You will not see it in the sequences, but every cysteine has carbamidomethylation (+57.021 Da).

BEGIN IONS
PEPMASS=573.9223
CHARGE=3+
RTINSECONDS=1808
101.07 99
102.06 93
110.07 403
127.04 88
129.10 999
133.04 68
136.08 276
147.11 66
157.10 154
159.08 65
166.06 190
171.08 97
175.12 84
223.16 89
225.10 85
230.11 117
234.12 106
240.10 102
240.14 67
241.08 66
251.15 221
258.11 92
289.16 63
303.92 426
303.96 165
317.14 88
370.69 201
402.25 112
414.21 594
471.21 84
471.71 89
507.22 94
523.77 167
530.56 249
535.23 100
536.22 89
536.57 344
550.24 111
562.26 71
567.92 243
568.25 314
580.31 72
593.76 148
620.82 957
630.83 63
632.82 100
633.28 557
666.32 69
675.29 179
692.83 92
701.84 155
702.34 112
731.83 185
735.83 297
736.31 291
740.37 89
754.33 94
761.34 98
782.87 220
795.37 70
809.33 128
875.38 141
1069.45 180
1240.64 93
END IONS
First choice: QEIYSSHNQPSCGGR
Confidence in the match: secure, 99%
Next best: none close
Mods: only the fixed ones; Calculated monoisotopic mass: 1718.7431 Da; Error: +1.2 ppm; Share of listed intensity explained: 33%; Organism: Mus musculus; Order taken from the database: Q1-E2, S6-H7
Matched peaks:
* 175.12 = y1 +R
* 289.16 = y3 +GG
* 225.10 = y4^2 +C
* 536.22 = y5 +S
* 633.28 = y6 +P
* 317.14 = y6^2
* 761.34 = y7 +Q
* 875.38 = y8 +N
* 550.24 = y10^2 +SH
* 593.76 = y11^2 +S
* 675.29 = y12^2 +Y
* 731.83 = y13^2 +I
* 258.11 = b2 +QE
* 240.10 = b2-H2O
* 241.08 = b2-NH3
* 471.21 = b8-H2O^2
* 535.23 = b9-H2O^2
* 101.07 = a1
* 230.11 = a2
* 567.92 = parent-H2O^3
* 568.25 = parent-NH3^3
* 102.06 = immonium E
* 110.07 = immonium H
* 133.04 = immonium C(cam)
* 136.08 = immonium Y

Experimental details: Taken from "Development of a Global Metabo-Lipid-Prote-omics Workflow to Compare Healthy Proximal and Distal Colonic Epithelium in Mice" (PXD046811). Sample: Mus musculus. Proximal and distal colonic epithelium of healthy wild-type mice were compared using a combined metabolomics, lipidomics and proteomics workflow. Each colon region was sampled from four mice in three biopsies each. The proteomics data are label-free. Recorded for this sample: genotype: wild type; health: healthy. The digest was prepared with trypsin. Fragment spectra were generated by HCD and measured on Q Exactive HF-X.